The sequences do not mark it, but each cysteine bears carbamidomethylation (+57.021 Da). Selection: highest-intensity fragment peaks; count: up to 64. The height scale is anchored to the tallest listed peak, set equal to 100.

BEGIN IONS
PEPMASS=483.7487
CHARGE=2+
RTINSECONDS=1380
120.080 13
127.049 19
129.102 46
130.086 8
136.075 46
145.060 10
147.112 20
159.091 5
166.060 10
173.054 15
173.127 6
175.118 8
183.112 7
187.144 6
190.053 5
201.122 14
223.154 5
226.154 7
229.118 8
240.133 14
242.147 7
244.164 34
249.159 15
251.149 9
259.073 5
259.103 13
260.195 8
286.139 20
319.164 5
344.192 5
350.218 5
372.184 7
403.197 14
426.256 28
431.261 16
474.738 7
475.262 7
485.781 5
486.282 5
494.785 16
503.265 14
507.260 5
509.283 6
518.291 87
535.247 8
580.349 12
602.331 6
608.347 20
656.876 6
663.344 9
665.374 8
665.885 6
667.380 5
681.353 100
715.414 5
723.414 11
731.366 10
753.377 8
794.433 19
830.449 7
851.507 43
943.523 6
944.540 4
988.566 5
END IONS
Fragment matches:
  681.35 y6
  518.29 y5
  129.10 y1-H2O
  136.08 Imm-Y
  286.14 b3
  147.11 y1
  794.43 y7
  431.26 y4
  173.05 b2
  201.12 int. DL-CO
  259.10 int. SGN
  145.06 a2
  663.34 y6-H2O
  260.20 y2
  229.12 int. DL
  130.09 y1-NH3
  474.74 parent-H2O(2+)
  372.18 int. SGNL
Peptide matches:
1) GDLYSGNLK | 0.99
Modifications: none; Chemical formula: C42H67N11O15; Error: +1.1 ppm; Intensity explained: 50%; Cleavages seen: 6 of 8; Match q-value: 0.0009; From protein: E3 ubiquitin-protein ligase etc-1 (etc-1, O17736); Protein's organism: Caenorhabditis elegans; Measured neutral mass: 965.483 Da

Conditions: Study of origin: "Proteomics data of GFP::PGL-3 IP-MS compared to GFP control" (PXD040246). Taxonomy: Caenorhabditis elegans. Conditions of this sample: material: embryos; treatment: heat stress (26 °C); extract: GFP-Trap immunoprecipitation. The digestion used trypsin. Spectra were acquired by HCD fragmentation; the instrument was Orbitrap Exploris 480.